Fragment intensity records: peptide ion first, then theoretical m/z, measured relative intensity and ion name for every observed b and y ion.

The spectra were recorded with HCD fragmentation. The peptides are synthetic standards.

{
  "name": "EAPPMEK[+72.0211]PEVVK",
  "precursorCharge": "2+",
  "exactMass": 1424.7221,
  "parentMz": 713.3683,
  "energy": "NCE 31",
  "masses": [147.113,201.087,246.181,298.140,345.250,395.193,428.199,474.292,516.276,541.247,564.802,571.345,613.328,648.847,771.461,855.392,900.504,1031.544,1128.597,1225.650,1296.687],
  "heights": [151,52,62,18,24,1,3,4,15,4,189,69,999,17,41,19,24,35,85,11,6],
  "ann": ["y1","b2","y2","b3","y3","b4","b7 2+","y4","y8 2+","b9 2+","y9 2+","y5","y10 2+","y11 2+","y6","b7","y7","y8","y9","y10","y11"]
}

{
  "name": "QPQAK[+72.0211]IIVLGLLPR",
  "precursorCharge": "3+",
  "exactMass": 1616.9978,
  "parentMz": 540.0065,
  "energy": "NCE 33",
  "masses": [175.119,226.119,272.172,313.169,369.711,385.256,425.214,498.340,555.361,625.330,668.445,738.414,767.514,851.499,880.598,950.567],
  "heights": [69,23,103,74,71,136,82,155,999,161,614,341,342,200,62,53],
  "ann": ["y1","b2","y2","b5 2+","b6 2+","y3","b4","y4","y5","b5","y6","b6","y7","b7","y8","b8"]
}

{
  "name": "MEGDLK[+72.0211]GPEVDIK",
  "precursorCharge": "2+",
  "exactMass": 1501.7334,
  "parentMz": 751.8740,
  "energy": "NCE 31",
  "masses": [147.113,260.197,261.090,318.112,375.224,402.184,433.139,474.292,479.266,535.808,546.223,621.832,622.279,678.821,700.388,746.339,757.409,803.360,900.413,957.525,1029.456,1070.609,1185.636,1242.658,1371.700],
  "heights": [308,259,383,164,246,19,285,74,79,53,83,9,73,12,190,96,999,18,7,476,14,157,28,199,21],
  "ann": ["y1","y2","b2","b3","y3","b7 2+","b4","y4","y8 2+","y9 2+","b5","y11 2+","b11 2+","b12 2+","y6","b6","y7","b7","b8","y8","b9","y9","y10","y11","y12"]
}

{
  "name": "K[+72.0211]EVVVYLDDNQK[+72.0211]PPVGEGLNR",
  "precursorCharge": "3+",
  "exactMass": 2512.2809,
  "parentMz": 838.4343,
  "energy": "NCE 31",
  "masses": [175.119,215.121,289.162,330.166,402.246,421.230,429.234,459.267,469.756,528.303,569.814,588.310,624.311,627.371,645.331,744.400,748.379,790.435,841.453,885.451,903.519,934.986,938.505,943.966,1018.546,1056.528,1133.573,1138.621,1157.090,1247.615,1266.680,1375.674,1575.790],
  "heights": [70,4,22,163,7,86,253,37,603,112,8,55,15,92,169,40,27,30,153,21,32,9,999,10,11,7,7,51,2,20,2,65,1],
  "ann": ["y1","b3 2+","y2","b2","y3","y8 2+","b3","y4","y9 2+","b4","y10 2+","y5","b10 2+","b5","y6","y7","y13 2+","b6","y8","b14 2+","b7","b15 2+","y9","y16 2+","b8","b18 2+","b9","y10","y20 2+","b10","y11","b11","b12"]
}

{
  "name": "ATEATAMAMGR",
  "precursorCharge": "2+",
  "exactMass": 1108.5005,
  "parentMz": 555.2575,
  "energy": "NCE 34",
  "masses": [173.092,175.119,232.140,302.135,363.181,373.172,434.218,474.219,565.258,636.296,737.343,808.380,937.423,1038.471],
  "heights": [373,206,96,220,149,65,397,19,668,737,999,816,555,19],
  "ann": ["b2","y1","y2","b3","y3","b4","y4","b5","y5","y6","y7","y8","y9","y10"]
}

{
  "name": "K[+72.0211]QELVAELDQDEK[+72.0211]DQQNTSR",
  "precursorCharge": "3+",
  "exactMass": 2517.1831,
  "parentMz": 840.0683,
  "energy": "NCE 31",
  "masses": [175.119,262.151,329.182,363.199,367.183,424.696,458.225,477.242,492.274,524.755,549.787,571.309,589.276,605.300,670.377,710.819,733.359,741.414,768.332,848.386,870.457,957.452,983.541,1048.502,1098.568,1159.541,1177.544,1292.571,1341.653,1420.630,1470.696,1535.657,1648.741],
  "heights": [611,409,396,478,69,97,522,734,160,81,11,513,122,428,447,45,448,93,22,999,241,49,114,546,51,73,270,184,61,98,25,20,31],
  "ann": ["y1","y2","b2","y3","y6 2+","y7 2+","b3","y4","b8 2+","y8 2+","b9 2+","b4","y9 2+","y5","b5","y11 2+","y6","b6","y12 2+","y7","b7","b15 2+","b8","y8","b9","y19 2+","y9","y10","b11","y11","b12","y12","y13"]
}

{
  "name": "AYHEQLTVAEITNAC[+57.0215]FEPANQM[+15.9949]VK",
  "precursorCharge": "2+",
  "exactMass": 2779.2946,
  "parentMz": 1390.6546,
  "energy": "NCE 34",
  "masses": [147.113,372.167,393.217,501.209,629.268,742.352,803.408,843.400,942.468,1013.505,1142.548,1255.632],
  "heights": [147,743,221,518,999,774,965,523,283,240,402,135],
  "ann": ["y1","b3","y3","b4","b5","b6","y7","b7","b8","b9","b10","b11"]
}

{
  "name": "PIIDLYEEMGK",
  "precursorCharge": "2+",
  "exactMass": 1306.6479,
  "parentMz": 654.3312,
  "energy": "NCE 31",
  "masses": [147.113,204.134,211.144,324.228,335.175,378.665,435.207,439.255,464.217,549.263,552.339,593.260,605.805,715.403,756.323,844.445,869.407,973.488,984.434,1097.518,1104.528,1161.550,1210.602],
  "heights": [96,199,999,120,210,3,22,198,168,3,25,151,9,17,181,38,217,24,370,639,1,3,119],
  "ann": ["y1","y2","b2","b3","y3","y6 2+","y7 2+","b4","y4","y9 2+","b5","y5","y10 2+","b6","y6","b7","y7","b8","y8","y9","b9","b10","y10"]
}

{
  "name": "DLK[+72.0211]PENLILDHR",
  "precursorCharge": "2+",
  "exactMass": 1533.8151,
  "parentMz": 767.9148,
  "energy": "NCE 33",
  "masses": [175.119,229.118,427.205,429.234,540.289,554.816,653.373,766.457,769.373,880.500,1009.543,1108.625],
  "heights": [405,138,270,924,275,29,420,152,167,385,999,960],
  "ann": ["y1","b2","y3","b3","y4","b9 2+","y5","y6","b6","y7","y8","b9"]
}

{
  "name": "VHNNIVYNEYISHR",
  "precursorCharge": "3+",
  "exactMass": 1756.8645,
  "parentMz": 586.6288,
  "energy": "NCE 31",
  "masses": [156.593,175.119,200.109,237.135,289.656,312.178,338.182,351.178,399.210,402.704,459.725,465.220,477.743,512.294,541.257,542.265,578.305,590.791,623.796,647.333,675.357,677.373,704.354,761.376,804.400,840.436,918.443,954.479,1081.506,1083.522,1180.575,1246.585,1293.659,1407.702],
  "heights": [15,739,68,471,93,179,47,87,775,13,38,736,67,778,115,152,999,105,26,52,788,552,32,7,478,104,288,157,604,80,79,40,17,5],
  "ann": ["y2 2+","y1","y3 2+","b2","b5 2+","y2","y5 2+","b3","y3","y6 2+","y7 2+","b4","b8 2+","y4","y8 2+","b9 2+","b5","y9 2+","b10 2+","y10 2+","y5","b6","y11 2+","y12 2+","y6","b7","y7","b8","y8","b9","y9","b10","y10","y11"]
}

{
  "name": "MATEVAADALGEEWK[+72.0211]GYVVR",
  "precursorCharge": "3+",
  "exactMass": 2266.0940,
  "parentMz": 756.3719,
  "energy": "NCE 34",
  "masses": [175.119,203.085,274.187,304.133,373.256,397.232,433.175,490.272,532.244,536.319,593.341,603.281,674.318,789.345,793.457,860.382,973.466,979.536,1030.487,1108.579,1159.530,1237.621,1288.573,1294.643,1407.727,1478.764,1593.791],
  "heights": [359,81,142,43,163,23,69,43,53,119,999,63,45,112,480,97,26,418,19,241,20,95,10,353,52,14,12],
  "ann": ["y1","b2","y2","b3","y3","y6 2+","b4","y7 2+","b5","y4","y5","b6","b7","b8","y6","b9","b10","y7","b11","y8","b12","y9","b13","y10","y11","y12","y13"]
}

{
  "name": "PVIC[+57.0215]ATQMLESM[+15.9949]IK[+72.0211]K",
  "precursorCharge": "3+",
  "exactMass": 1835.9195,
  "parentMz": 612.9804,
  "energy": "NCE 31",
  "masses": [147.113,197.128,310.213,347.229,347.694,412.215,460.313,468.757,534.277,598.307,694.380,820.906,823.423,901.427,936.507,1067.547,1195.606,1367.691],
  "heights": [999,326,157,470,21,49,259,42,61,6,488,7,604,20,437,109,8,7],
  "ann": ["y1","b2","b3","y2","y5 2+","y6 2+","y3","y7 2+","y8 2+","y9 2+","y5","y13 2+","y6","b8","y7","y8","y9","y11"]
}

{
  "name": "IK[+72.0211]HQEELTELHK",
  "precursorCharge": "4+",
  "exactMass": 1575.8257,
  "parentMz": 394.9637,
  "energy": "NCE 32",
  "masses": [142.589,147.113,199.132,226.137,284.172,290.166,314.207,354.687,370.719,397.256,419.209,421.882,435.240,451.266,475.751,526.298,579.325,590.796,627.346,708.367,740.430,837.410,950.494],
  "heights": [21,743,60,24,86,25,999,41,6,66,68,6,20,33,1,72,6,6,58,6,13,46,10],
  "ann": ["y2 2+","y1","y3 2+","b3 2+","y2","b4 2+","b2","b5 2+","y6 2+","y3","b6 2+","y10 3+","y7 2+","b3","b7 2+","y4","b4","b9 2+","y5","b5","y6","b6","b7"]
}